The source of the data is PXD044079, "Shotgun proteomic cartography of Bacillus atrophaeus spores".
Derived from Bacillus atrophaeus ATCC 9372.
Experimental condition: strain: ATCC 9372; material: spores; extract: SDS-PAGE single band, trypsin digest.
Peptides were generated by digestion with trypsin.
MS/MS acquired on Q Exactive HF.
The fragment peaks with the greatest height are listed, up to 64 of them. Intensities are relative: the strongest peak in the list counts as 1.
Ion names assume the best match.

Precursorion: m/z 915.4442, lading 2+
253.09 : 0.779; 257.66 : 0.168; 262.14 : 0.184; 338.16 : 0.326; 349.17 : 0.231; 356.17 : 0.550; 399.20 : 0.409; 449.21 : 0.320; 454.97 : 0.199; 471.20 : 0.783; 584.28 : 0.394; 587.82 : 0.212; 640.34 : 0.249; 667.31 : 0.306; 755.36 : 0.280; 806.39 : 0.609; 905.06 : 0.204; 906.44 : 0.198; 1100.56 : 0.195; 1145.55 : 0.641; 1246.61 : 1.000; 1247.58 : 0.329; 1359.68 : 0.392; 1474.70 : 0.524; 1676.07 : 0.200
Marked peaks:
m/z 262.14: y2 +DK
m/z 399.20: y3 +H
m/z 640.34: y5 +QL
m/z 755.36: y6 +D
m/z 1145.55: y9 +YQV
m/z 1246.61: y10 +T
m/z 1359.68: y11 +L
m/z 1474.70: y12 +D
m/z 806.39: y13^2+ +H
m/z 356.17: b3 +AFH
m/z 471.20: b4 +D
m/z 584.28: b5 +L
m/z 338.16: b3-18
m/z 667.31: b6-18
m/z 906.44: parent-18^2+
m/z 253.09: internal HD
Leading candidate: AFHDLTYQVDQLHDK (firm)
Modified residues: none
Theoretical neutral mass: 1828.8744 Da
Mass error: -0.3 ppm
Share of listed intensity explained: 79%
Bond coverage: 9 of 14